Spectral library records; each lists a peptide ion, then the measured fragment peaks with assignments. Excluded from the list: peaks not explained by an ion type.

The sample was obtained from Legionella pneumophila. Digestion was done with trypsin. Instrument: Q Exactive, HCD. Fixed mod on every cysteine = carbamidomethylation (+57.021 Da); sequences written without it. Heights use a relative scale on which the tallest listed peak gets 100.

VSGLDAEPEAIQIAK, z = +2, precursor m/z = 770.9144
101.071 24 immonium Q
129.102 14 y(1)-H2O
147.113 9 y(1)
159.113 7 a(2)
169.097 7 b(2)-H2O
187.108 26 b(2)
200.139 7 y(2)-H2O
201.123 7 y(2)-NH3
218.150 9 y(2)
226.119 29 b(3)-H2O
240.134 9 SGL-H2O internal
244.129 26 b(3)
258.145 19 SGL internal
286.140 13 GLD internal
298.140 9 AEP internal
316.114 7 DAE internal
373.172 16 SGLD internal
459.293 11 y(4)
526.298 10 y(10)-H2O^2
539.283 12 PEAIQ internal
572.377 7 y(5)
643.413 7 y(6)
652.367 8 PEAIQI internal
869.510 100 y(8)
998.553 20 y(9)
1069.592 13 y(10)
1184.617 23 y(11)
Probability: 99%

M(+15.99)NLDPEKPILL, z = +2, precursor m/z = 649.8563
132.102 19 y(1)
198.087 16 b(2)-CH4SO
227.175 9 y(2)-H2O
245.059 14 b(2)-NH3
245.186 42 y(2)
262.086 100 b(2)
311.171 18 b(3)-CH4SO
324.228 23 PIL internal
337.187 6 PEK-H2O internal
339.239 8 KPI internal
342.129 15 DPE internal
343.161 5 NLD internal
355.198 52 PEK internal
357.159 6 b(3)-H2O
358.143 13 b(3)-NH3
375.170 66 b(3)
426.198 14 b(4)-CH4SO
452.323 11 KPIL internal
455.323 38 y(4)
468.281 8 EKPI internal
470.224 14 DPEK internal
473.170 19 b(4)-NH3
490.197 51 b(4)
565.335 30 PEKPI internal
583.418 15 y(5)
678.419 43 PEKPIL internal
716.293 7 b(6)
809.514 70 y(7)
844.386 7 b(7)
924.540 20 y(8)
990.527 6 b(9)-CH4SO
1037.623 7 y(9)
1054.524 14 b(9)
Probability: 99%

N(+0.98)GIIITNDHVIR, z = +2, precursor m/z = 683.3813
110.072 4 immonium H
143.118 8 GI-CO internal
171.113 5 GI internal
173.056 3 b(2)
175.119 18 y(1)
199.181 19 II-CO internal
215.139 6 IT internal
227.175 12 II internal
258.145 37 a(3)
284.197 3 GII internal
286.140 93 b(3)
288.203 9 y(2)
371.229 24 a(4)
381.213 4 b(4)-H2O
387.271 6 y(3)
399.224 33 b(4)
427.728 9 y(7)^2
484.270 10 y(8)^2
484.313 7 a(5)
512.308 5 b(5)
524.331 34 y(4)
540.812 15 y(9)^2
639.358 7 y(5)
753.401 23 y(6)
837.421 4 y(7)-NH3
854.449 100 y(7)
949.523 3 y(8)-H2O
950.507 4 y(8)-NH3
967.533 96 y(8)
1080.617 36 y(9)
Probability: 98%

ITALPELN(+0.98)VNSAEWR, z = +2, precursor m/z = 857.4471
157.134 6 AL-CO internal
159.092 15 immonium W
173.092 5 TA internal
175.119 7 y(1)
185.129 4 AL internal
187.144 8 a(2)
197.129 29 b(2)-H2O
199.108 7 PE-CO internal
201.123 6 LN(+0.98)-CO internal
215.139 15 b(2)
227.103 13 PE internal
229.118 4 LN(+0.98) internal
268.166 90 b(3)-H2O
286.176 38 b(3)
340.187 7 LPE internal
361.198 9 y(2)
371.265 19 a(4)
399.260 8 b(4)
455.214 5 PELN(+0.98) internal
658.318 24 y(11)^2
762.354 11 y(6)
861.422 13 y(7)
976.448 15 y(8)
1089.534 14 y(9)
1218.575 6 y(10)
1315.629 100 y(11)
Probability: 99%